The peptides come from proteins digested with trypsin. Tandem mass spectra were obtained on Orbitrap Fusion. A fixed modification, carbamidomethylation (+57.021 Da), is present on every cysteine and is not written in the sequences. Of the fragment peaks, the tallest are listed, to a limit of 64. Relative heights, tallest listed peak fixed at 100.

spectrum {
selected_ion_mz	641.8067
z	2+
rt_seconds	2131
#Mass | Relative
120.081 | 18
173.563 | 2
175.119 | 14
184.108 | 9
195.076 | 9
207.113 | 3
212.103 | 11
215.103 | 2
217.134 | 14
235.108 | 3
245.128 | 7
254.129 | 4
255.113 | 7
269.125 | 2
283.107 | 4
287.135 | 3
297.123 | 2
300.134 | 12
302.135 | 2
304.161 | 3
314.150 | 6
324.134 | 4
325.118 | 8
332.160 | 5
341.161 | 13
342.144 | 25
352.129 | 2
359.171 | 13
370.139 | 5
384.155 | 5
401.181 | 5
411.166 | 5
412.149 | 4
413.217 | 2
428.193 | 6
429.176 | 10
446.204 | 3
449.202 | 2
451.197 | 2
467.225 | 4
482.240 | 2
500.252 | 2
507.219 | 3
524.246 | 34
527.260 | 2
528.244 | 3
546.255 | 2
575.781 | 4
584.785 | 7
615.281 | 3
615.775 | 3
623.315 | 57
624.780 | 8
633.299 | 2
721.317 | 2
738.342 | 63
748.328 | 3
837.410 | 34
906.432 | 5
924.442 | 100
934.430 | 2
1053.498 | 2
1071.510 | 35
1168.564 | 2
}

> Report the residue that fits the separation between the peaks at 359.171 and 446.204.
The separation is 87.033, consistent with serine (S) at residue mass 87.032.

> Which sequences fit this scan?
NPFSVDVGYER (confident, 99%)

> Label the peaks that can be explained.
ion	m/z
y1	175.119
y2	304.161
y3	467.225
y4	524.246
y5	623.315
y6	738.342
y7	837.410
y8	924.442
y9	1071.510
y10	1168.564
y10^2	584.785
b2	212.103
b3	359.171
b4	446.204
y2-NH3	287.135
y4-NH3	507.219
y6-NH3	721.317
y8-H2O	906.432
y9-H2O	1053.498
y10-H2O^2	575.781
b2-NH3	195.076
b3-H2O	341.161
b3-NH3	342.144
b4-H2O	428.193
b4-NH3	429.176
b5-H2O	527.260
b5-NH3	528.244
a2	184.108
precursor-NH3^2	633.299
internal FS-CO	207.113
internal VD	215.103
internal PF-CO	217.134
internal FS	235.108
internal PF	245.128
internal SVD	302.135
internal PFS-H2O	314.150
internal PFS	332.160
internal FSVD	449.202
internal PFSVD	546.255
F immonium	120.081

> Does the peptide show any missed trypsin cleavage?
Missed cleavages: none.

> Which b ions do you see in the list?
b2, b3 and b4.